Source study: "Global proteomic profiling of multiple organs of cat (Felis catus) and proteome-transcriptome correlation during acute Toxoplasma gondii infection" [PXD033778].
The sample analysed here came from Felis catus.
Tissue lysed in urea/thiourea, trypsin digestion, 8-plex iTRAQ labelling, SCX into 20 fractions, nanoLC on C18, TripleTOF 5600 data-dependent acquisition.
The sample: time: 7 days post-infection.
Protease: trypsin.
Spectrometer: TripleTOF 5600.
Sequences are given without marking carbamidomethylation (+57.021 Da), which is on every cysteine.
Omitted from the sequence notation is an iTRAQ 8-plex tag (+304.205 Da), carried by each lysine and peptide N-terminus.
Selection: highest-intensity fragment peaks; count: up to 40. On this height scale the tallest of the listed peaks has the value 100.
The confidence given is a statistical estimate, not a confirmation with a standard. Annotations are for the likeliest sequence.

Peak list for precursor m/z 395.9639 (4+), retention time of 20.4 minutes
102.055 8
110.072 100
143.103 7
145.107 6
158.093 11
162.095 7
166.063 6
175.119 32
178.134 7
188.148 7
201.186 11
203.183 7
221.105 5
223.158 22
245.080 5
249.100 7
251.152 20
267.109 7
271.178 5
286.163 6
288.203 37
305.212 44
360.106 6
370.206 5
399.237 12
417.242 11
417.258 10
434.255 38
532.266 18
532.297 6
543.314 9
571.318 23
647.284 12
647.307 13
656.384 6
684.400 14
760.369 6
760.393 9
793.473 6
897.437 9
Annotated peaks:
y(1)	175.119
y(2)	288.203
y(3)	417.242
y(4)	532.266
y(5)	647.307
y(6)	760.393
y(7)	897.437
b(1)	434.255
b(2)	571.318
b(2)++	286.163
b(3)	684.400
y(1)-NH3	158.093
y(2)-NH3	271.178
y(3)-H2O	399.237
a(2)	543.314
internal HL-CO	223.158
internal DE	245.080
internal HL	251.152
internal DDE	360.106
Imm-E	102.055
Imm-H	110.072
cleaved tag	305.212
Likeliest peptide: EHLHLDDEIR
Confidence in the match: 99%
Formula: C61[13C]7H109N20[15N]O22 | Share of listed intensity explained: 78% | Backbone bonds with an ion: 9 of 9 | Protein match: Acireductone dioxygenase (ADI1, A0ABI7VQ95) | Organism: Felis catus | Precursor neutral mass: 1579.826 Da | Residues the ladder does not order: none